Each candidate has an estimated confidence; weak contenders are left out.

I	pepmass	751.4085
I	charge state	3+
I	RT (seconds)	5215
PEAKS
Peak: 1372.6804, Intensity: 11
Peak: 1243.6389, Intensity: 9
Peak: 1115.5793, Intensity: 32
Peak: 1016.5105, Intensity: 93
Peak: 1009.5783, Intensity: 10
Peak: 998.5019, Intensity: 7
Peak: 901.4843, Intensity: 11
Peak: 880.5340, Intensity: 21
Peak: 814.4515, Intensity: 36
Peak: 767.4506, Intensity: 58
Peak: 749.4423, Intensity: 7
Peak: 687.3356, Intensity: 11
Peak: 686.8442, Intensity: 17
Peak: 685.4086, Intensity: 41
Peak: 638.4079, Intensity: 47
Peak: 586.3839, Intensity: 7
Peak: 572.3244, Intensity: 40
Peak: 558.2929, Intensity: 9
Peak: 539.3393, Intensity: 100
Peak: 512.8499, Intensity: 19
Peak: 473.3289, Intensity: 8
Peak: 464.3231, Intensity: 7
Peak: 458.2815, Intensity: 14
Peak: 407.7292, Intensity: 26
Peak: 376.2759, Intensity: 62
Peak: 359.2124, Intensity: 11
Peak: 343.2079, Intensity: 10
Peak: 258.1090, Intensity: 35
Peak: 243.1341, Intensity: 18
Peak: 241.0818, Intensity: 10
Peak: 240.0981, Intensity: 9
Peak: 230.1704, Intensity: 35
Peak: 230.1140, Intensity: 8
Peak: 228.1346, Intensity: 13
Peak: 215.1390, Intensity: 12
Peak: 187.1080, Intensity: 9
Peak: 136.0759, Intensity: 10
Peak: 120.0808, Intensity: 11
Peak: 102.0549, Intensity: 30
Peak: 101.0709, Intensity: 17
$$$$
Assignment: [TMT6plex]-EVNLESDVQEIEVYK[TMT6plex]
Probability: 99%
Share of listed intensity explained: 85%
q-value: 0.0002
Source protein: Plasminogen (PLG, P80009)
Organism: Canis lupus
Observed mass: 2251.204 Da
Residues the ladder does not order: none
Peak labels: 376.2759 -> y1; 539.3393 -> y2; 638.4079 -> y3; 767.4506 -> y4; 880.5340 -> y5; 1009.5783 -> y6; 359.2124 -> b1; 458.2815 -> b2; 572.3244 -> b3; 685.4086 -> b4; 814.4515 -> b5; 901.4843 -> b6; 1016.5105 -> b7; 1115.5793 -> b8; 1243.6389 -> b9; 1372.6804 -> b10; 749.4423 -> y4-H2O; 998.5019 -> b7-H2O; 215.1390 -> int(LE-CO); 228.1346 -> int(NL); 230.1140 -> int(QE-CO); 240.0981 -> int(QE-H2O); 243.1341 -> int(LE); 258.1090 -> int(QE); 101.0709 -> immonium Q; 102.0549 -> immonium E; 136.0759 -> immonium Y; 230.1704 -> whole tag

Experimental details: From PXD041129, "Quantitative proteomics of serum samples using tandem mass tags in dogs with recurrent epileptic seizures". Organism of origin: Canis lupus. Experimental condition: material: serum. Digestion was done with trypsin. Recorded on Q Exactive.